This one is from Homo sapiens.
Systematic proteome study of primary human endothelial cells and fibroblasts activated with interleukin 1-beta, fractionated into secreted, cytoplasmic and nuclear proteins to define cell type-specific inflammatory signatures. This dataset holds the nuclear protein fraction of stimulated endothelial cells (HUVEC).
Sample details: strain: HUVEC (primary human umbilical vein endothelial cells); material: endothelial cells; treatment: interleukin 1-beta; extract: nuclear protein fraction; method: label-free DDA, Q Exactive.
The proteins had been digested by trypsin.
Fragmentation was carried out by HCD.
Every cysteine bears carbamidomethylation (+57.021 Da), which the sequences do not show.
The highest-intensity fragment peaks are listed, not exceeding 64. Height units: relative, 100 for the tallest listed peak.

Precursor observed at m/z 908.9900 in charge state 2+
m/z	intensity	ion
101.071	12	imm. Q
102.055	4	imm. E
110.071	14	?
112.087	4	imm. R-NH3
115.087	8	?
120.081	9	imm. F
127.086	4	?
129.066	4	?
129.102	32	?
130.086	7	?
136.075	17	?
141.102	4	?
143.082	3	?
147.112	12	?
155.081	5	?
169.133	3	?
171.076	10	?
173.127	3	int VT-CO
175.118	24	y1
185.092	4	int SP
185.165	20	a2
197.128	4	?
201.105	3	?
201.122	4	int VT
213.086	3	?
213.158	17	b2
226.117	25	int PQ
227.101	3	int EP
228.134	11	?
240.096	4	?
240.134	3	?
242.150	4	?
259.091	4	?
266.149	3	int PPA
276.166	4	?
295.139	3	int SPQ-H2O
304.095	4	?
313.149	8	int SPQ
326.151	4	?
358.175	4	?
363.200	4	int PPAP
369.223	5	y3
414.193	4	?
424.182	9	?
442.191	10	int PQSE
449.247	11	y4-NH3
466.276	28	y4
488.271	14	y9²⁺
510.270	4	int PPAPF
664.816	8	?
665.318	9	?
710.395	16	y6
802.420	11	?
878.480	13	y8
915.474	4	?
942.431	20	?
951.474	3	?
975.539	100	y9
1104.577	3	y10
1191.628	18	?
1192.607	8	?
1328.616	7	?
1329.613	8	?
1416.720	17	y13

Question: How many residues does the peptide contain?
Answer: Residues: 17.

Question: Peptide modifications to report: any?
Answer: No, nothing to report.

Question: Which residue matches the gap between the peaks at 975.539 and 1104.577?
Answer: For a gap of 129.038, the match is glutamate (E), with residue mass 129.043.

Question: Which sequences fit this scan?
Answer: LVTSPQSEPPAPFPPPR (fairly confident)

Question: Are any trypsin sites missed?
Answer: The peptide contains none.